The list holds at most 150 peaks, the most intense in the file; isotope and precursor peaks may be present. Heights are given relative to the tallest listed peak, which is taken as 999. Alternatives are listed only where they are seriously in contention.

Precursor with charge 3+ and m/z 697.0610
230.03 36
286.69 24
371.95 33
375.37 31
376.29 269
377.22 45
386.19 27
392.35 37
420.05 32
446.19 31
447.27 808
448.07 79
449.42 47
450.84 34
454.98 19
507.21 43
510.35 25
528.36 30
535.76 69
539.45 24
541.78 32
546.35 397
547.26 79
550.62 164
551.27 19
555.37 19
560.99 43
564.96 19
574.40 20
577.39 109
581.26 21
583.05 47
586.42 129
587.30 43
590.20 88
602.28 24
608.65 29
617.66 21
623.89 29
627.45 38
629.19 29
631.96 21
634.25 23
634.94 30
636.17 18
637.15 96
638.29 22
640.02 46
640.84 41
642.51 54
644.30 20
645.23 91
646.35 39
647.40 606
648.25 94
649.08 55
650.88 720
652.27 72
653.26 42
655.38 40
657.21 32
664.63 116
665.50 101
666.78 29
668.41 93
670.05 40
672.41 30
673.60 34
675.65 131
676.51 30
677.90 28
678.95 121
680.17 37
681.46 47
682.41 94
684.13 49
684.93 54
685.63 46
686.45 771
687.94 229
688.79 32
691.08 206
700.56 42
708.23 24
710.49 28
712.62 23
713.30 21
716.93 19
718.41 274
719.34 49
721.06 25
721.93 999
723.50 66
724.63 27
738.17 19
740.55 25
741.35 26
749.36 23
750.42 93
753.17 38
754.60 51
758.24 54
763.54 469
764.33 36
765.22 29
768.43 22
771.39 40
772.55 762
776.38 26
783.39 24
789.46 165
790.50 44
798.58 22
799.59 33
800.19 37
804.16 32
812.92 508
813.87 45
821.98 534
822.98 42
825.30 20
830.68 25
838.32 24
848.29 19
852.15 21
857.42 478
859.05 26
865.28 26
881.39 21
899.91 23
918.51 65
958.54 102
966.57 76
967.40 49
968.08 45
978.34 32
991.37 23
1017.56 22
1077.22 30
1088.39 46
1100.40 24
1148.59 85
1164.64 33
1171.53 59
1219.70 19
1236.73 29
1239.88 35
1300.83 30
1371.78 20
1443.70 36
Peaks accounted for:
* 376.29 = y1
* 377.22 = y1 isotope
* 386.19 = b1
* 447.27 = y2
* 448.07 = y2 isotope
* 528.36 = y3-18
* 546.35 = y3
* 547.26 = y3 isotope
* 550.62 = b9^2+
* 574.40 = b3
* 577.39 = b10-18^2+
* 586.42 = b10^2+
* 645.23 = b4
* 646.35 = b4 isotope
* 647.40 = y4
* 648.25 = y4 isotope
* 650.88 = b11^2+
* 686.45 = b12^2+
* 691.08 = parent-18^3+
* 718.41 = y5
* 719.34 = y5 isotope
* 721.93 = b13^2+
* 763.54 = b14-18^2+
* 772.55 = b14^2+
* 789.46 = y6
* 790.50 = y6 isotope
* 812.92 = b15-18^2+
* 821.98 = b15^2+
* 857.42 = b16^2+
* 918.51 = y7
* 1171.53 = b10
First choice: (+229.16)-RSTAPPSSSAEAATVAK(+229.16) [very high]
Mods: a TMT 6/10/11-plex tag on the N-terminus and a TMT 6/10/11-plex tag on K17; Chemical formula: C83[13C]8H155N23[15N]2O30; Precursor mass error: +1.5 ppm; Matched intensity: 65%; Bonds covered: 11 of 16; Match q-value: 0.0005; Species: Paratrimastix pyriformis; Precursor neutral mass: 2088.161 Da; Order not shown by the fragments: S2-T3, P5-S9

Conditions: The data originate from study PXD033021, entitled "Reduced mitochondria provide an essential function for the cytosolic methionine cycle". This one is from Paratrimastix pyriformis. The sample: material: cells; tmt channels: differential centrifugation subcellular fractions (LOPIT). Enzymatic digestion was performed using trypsin. Instrument: Orbitrap Fusion, CID. Fragments were measured at unit resolution, so match them within 0.5 m/z.